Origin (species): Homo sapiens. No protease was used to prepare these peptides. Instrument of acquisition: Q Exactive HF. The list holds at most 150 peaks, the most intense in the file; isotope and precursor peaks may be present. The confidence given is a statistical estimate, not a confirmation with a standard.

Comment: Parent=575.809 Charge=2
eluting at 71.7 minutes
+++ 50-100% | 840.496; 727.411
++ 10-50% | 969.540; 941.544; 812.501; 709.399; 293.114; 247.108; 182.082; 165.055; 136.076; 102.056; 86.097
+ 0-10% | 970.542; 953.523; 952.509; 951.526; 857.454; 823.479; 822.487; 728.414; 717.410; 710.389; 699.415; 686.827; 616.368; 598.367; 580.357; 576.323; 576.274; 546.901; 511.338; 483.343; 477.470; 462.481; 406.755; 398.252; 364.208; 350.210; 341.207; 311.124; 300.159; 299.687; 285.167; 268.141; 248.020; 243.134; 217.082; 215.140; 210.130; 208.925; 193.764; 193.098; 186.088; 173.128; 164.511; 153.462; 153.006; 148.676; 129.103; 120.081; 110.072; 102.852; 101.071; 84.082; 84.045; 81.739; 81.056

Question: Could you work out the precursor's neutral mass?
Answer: The value is 1149.603 Da, the product of (m/z − 1.00728) and 2.

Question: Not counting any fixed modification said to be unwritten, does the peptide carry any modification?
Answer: No, none.

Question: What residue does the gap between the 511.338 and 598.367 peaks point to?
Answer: The peaks are 87.029 apart, matching serine (S) with residue mass 87.032.

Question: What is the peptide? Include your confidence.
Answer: QRLISEIEY
Assignment confidence: 0.99

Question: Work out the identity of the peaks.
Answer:
84.045: imm. E-H2O
86.097: imm. L/I
101.071: a1
102.056: imm. E
136.076: imm. Y
182.082: y1
215.140: internal-EI-CO
217.082: internal-SE
243.134: internal-EI
268.141: b2-NH3
285.167: b2
293.114: y2-H2O
299.687: b5++
311.124: y2
364.208: b6++
398.252: b3
483.343: a4
511.338: b4
580.357: b5-H2O
598.367: b5
699.415: a6
709.399: b6-H2O
710.389: b6-NH3
727.411: b6
728.414: b6 iso1
812.501: a7
822.487: b7-H2O
840.496: b7
941.544: a8
951.526: b8-H2O
952.509: b8-NH3
969.540: b8
970.542: b8 iso1

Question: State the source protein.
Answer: Palladin (PALLD, Q8WX93), residues 966 to 974.